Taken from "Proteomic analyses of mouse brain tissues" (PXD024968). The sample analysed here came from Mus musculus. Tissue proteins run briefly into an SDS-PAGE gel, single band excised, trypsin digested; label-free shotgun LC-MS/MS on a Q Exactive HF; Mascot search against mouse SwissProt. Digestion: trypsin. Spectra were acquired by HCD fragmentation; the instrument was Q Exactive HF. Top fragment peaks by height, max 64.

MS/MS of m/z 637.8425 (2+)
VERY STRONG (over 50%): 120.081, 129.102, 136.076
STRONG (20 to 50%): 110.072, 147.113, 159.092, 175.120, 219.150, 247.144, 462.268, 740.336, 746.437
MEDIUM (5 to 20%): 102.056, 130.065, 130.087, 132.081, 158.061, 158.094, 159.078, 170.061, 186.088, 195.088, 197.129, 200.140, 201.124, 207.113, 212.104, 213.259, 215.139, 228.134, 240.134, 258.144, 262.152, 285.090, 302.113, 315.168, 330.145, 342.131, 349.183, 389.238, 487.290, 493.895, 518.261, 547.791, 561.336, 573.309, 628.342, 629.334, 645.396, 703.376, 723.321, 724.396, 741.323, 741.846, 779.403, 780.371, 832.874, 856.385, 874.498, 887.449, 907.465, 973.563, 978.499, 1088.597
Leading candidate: WDNLTQKLEK
Assignment confidence: almost certain
Formula: C57H91N15O18
Precursor mass error: +3.0 ppm
Bonds covered: 6 of 9
Protein match: Dystrophin (Dmd, P11531)
Neutral mass: 1273.670 Da
Order taken from the database: N3-L4, Q6-K7, L8-E9
Fragment ions: 129.102 -> y(1)-H2O; 159.092 -> imm W; 147.113 -> y(1); 746.437 -> y(6); 740.336 -> b(6)-H2O; 102.056 -> imm E; 130.087 -> y(1)-NH3; 302.113 -> b(2); 1088.597 -> y(9); 629.334 -> prec-NH3^2; 973.563 -> y(8); 487.290 -> y(8)^2; 258.144 -> y(2)-H2O; 741.323 -> b(6)-NH3; 389.238 -> y(3); 645.396 -> y(5)